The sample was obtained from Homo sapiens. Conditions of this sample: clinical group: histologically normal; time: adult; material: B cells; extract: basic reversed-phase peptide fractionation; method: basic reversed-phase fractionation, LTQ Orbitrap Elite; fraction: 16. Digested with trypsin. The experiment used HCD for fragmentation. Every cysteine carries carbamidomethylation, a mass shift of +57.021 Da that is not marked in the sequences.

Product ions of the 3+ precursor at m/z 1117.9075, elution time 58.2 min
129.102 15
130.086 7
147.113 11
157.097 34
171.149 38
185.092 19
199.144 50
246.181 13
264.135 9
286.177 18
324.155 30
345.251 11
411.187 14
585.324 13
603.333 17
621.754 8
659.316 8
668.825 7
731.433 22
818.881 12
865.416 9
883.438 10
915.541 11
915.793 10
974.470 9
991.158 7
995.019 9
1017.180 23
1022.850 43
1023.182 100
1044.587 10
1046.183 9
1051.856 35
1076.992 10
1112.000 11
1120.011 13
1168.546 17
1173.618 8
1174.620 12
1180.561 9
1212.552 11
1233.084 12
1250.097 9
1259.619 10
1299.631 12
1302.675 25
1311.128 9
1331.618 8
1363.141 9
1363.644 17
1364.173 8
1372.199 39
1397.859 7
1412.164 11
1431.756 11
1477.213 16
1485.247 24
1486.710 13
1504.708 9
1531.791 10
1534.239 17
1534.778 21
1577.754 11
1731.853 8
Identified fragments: 147.113 = y1 +K | 246.181 = y2 +V | 345.251 = y3 +V | 603.333 = y5 +EE | 731.433 = y6 +K | 915.541 = y8 +AI | 1044.587 = y9 +E | 1173.618 = y10 +E | 1302.675 = y11 +E | 995.019 = y17^2 | 1372.199 = y24^2 | 1485.247 = y26^2 +PE | 1022.850 = y27^3 +P | 1051.856 = y28^3 +S | 199.144 = b2 +VV | 286.177 = b3 +S | 1311.128 = b24^2 | 129.102 = y1-18 | 130.086 = y1-17 | 585.324 = y5-18 | 1731.853 = b16-18 | 171.149 = a2 | 324.155 = internal-PPE | 411.187 = internal-SPPE | 1023.182 = y27^3 isotope
Putative peptide: VVSPPEPEKEEAAKEEATKEEEAIKEEVVK
Estimated confidence: 90%
Alternatives: none
Modifications: none; Chemical formula: C145H239N35O55; Error: +0.8 ppm; Share of listed intensity explained: 55%; Cleavages seen: 14 of 29